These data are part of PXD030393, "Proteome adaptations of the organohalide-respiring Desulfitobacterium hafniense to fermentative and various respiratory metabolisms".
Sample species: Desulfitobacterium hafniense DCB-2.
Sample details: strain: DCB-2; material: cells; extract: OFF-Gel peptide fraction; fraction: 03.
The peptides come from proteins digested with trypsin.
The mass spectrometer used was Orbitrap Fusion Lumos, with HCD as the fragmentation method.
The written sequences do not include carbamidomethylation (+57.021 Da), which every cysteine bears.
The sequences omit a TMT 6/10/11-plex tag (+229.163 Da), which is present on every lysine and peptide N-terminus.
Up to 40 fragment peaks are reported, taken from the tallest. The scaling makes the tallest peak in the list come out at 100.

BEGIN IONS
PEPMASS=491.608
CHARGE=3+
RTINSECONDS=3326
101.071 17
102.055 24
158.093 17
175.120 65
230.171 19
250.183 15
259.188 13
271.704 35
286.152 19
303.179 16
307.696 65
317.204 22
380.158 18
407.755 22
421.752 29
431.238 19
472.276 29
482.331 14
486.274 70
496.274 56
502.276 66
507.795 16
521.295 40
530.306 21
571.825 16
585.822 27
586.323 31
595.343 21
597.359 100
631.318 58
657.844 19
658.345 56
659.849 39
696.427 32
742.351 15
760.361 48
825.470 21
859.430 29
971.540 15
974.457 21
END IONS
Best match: LRDVEEAQQR
Assignment confidence: confident
PTMs: only the fixed ones
Calculated monoisotopic mass: 1471.7946 Da
Matched intensity: 67%
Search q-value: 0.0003
Measured neutral mass: 1471.802 Da
Order taken from the database: L1-R2
Matched peaks:
b3-NH3	597.359
b6++	486.274
y4	502.276
y1	175.120
b3++	307.696
y5	631.318
y6	760.361
b4-NH3	696.427
b8++ iso1	586.323
y7	859.430
b5++	421.752
b8++	585.822
imm E	102.055
y8	974.457
b5-NH3	825.470
y2-NH3	286.152
y3	431.238
intact tag	230.171
y1-NH3	158.093
imm Q	101.071
y2	303.179
b6	971.540
b2++	250.183
y6-H2O	742.351
b2-NH3	482.331